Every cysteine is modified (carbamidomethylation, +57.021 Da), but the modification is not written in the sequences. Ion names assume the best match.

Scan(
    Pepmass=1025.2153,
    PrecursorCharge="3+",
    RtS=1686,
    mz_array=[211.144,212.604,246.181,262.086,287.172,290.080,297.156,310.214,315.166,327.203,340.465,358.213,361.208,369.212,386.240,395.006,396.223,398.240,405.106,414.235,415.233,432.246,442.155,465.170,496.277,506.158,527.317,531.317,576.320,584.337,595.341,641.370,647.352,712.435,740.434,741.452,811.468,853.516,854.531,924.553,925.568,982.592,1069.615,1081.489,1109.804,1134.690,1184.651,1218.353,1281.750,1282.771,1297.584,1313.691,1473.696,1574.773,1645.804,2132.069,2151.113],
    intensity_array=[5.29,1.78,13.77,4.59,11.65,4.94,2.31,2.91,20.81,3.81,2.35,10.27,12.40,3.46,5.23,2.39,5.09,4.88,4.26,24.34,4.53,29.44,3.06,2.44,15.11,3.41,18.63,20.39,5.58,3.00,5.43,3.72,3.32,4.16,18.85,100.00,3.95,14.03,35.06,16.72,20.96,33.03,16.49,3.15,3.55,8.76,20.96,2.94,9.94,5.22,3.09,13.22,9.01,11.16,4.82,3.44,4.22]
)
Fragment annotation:
211.144 int. PI
246.181 y2
262.086 int. TC
287.172 a4
290.080 int. CE
297.156 b4-H2O
310.214 int. PIV
315.166 b4
327.203 int. GGIV
358.213 int. PIF
361.208 y3
386.240 a5
396.223 b5-H2O
405.106 int. CED
414.235 b5
415.233 b5 iso1
432.246 y4
496.277 int. PIVAD
506.158 int. TCED
527.317 b6
531.317 y5
576.320 int. PIFFA
584.337 b7
595.341 int. PIVADV
641.370 b8
712.435 a9
740.434 b9
741.452 y7
853.516 b10
854.531 y8
924.553 b11
925.568 y9
982.592 y10
1069.615 y11
1134.690 b13
1184.651 y12
1281.750 b14
1282.771 b14 iso1
1313.691 y13
1574.773 y15
1645.804 y16
2132.069 y20-H2O
Likeliest peptide: SGGIVIGGVIAPIFFATCEDSGALPIVADVK, 0.99
Modified residues: only the fixed ones | Chemical formula: C140H225N33O42S | Theoretical neutral mass: 3072.6206 Da | Mass error: +1.1 ppm | Bonds covered: 23 of 30 | Protein: Aconitate hydratase B (acnB, P56418) | Protein positions: 262-292 | Species: Helicobacter pylori | Neutral mass: 3072.624 Da

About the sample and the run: Sample details: organism: Helicobacter pylori. Protein cleavage by trypsin.